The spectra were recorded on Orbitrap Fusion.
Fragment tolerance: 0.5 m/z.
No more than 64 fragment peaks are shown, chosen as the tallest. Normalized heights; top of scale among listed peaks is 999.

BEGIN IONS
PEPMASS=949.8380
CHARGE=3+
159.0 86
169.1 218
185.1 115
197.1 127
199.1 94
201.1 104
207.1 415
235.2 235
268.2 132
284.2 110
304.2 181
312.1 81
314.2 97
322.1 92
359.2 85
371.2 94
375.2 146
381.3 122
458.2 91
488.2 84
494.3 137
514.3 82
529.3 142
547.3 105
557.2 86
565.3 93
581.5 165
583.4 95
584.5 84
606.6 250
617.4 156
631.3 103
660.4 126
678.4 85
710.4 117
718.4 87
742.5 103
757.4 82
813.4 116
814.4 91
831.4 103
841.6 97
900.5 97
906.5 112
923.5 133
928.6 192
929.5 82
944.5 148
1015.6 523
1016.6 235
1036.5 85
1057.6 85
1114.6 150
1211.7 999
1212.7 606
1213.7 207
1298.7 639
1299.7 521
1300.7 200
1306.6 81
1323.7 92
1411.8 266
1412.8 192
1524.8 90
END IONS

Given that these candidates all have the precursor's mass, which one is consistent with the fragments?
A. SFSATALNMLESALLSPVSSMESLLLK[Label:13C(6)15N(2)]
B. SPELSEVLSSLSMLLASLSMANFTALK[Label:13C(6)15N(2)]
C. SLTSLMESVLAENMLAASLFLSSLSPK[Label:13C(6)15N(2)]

The answer is A.

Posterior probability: 99%
Ion assignments: {"207.1": "a2", "235.2": "b2", "268.2": "y2", "304.2": "b3-H2O", "322.1": "b3", "375.2": "b4-H2O", "381.3": "y3", "494.3": "y4", "547.3": "b6-H2O", "565.3": "b6", "581.5": "y5", "606.6": "y11++", "660.4": "b7-H2O", "678.4": "b7", "710.4": "y6", "841.6": "y7", "906.5": "y17++ or b9-NH3", "923.5": "b9", "928.6": "y8", "929.5": "y8 13C", "1015.6": "y9", "1016.6": "y9 13C", "1036.5": "b10", "1114.6": "y10", "1211.7": "y11", "1212.7": "y11 13C", "1298.7": "y12", "1299.7": "y12 13C", "1323.7": "b13", "1411.8": "y13", "1412.8": "y13 13C", "1524.8": "y14"}